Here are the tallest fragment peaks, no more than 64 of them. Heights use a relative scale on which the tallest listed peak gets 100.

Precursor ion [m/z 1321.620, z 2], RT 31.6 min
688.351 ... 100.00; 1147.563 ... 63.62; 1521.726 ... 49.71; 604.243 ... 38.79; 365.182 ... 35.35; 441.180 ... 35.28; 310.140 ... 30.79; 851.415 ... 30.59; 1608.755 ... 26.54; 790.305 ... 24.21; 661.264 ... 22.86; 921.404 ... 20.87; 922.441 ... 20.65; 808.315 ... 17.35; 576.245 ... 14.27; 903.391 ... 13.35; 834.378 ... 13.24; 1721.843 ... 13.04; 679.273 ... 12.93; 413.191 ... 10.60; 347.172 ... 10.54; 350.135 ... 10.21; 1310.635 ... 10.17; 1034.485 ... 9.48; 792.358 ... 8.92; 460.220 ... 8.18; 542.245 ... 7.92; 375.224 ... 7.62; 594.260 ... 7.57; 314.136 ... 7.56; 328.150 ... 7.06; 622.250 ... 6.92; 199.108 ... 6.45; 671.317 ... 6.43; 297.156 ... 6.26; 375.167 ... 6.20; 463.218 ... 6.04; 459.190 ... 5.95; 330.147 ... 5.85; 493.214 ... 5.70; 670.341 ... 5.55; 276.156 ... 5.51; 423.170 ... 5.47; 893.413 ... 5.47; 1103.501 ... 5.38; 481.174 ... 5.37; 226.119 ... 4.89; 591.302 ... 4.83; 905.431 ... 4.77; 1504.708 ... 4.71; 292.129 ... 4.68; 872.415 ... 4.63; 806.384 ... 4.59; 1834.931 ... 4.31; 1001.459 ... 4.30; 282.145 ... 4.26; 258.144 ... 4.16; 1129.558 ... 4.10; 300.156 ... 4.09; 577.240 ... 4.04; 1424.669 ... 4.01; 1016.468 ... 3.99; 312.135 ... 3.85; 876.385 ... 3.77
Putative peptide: EPTMYGEILSPNYPQAYPSEVEK 0.99
Modified residues: none
Monoisotopic mass: 2641.2258 Da
Explained intensity: 87%
Neutral mass: 2641.225 Da
Peak annotations: 199.11 -> a2; 226.12 -> internal PQ; 258.14 -> y2-H2O; 276.16 -> y2; 297.16 -> internal PQA; 300.16 -> a3; 310.14 -> b3-H2O; 312.14 -> internal PTM-H2O; 314.14 -> internal PSE; 328.15 -> b3; 330.15 -> internal PTM; 350.14 -> internal YGE; 375.17 -> internal PNY; 375.22 -> y3; 441.18 -> b4-H2O; 459.19 -> b4; 460.22 -> internal YPQA; 463.22 -> internal YGEI; 481.17 -> internal MYGE; 493.21 -> internal PTMY; 542.25 -> internal PSEVE; 591.30 -> y5; 594.26 -> a5; 604.24 -> b5-H2O; 622.25 -> b5; 661.26 -> b6-H2O; 670.34 -> y6-H2O; 671.32 -> y6-NH3; 679.27 -> b6; 688.35 -> y6; 790.31 -> b7-H2O; 808.32 -> b7; 834.38 -> y7-NH3; 851.42 -> y7; 893.41 -> a8; 903.39 -> b8-H2O; 905.43 -> y8-NH3; 921.40 -> b8; 922.44 -> y8; 1016.47 -> b9-H2O; 1034.49 -> b9; 1103.50 -> b10-H2O; 1129.56 -> y10-H2O; 1147.56 -> y10; 1310.64 -> y11; 1424.67 -> y12; 1504.71 -> y13-NH3; 1521.73 -> y13; 1608.76 -> y14; 1721.84 -> y15; 1834.93 -> y16

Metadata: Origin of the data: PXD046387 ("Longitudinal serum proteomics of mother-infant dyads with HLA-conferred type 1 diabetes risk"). Organism: Homo sapiens. Recorded for this sample: material: serum; clinical group: HLA-conferred type 1 diabetes risk. The digestion used trypsin. The instrument in this experiment was Q Exactive HF; ions were fragmented by HCD.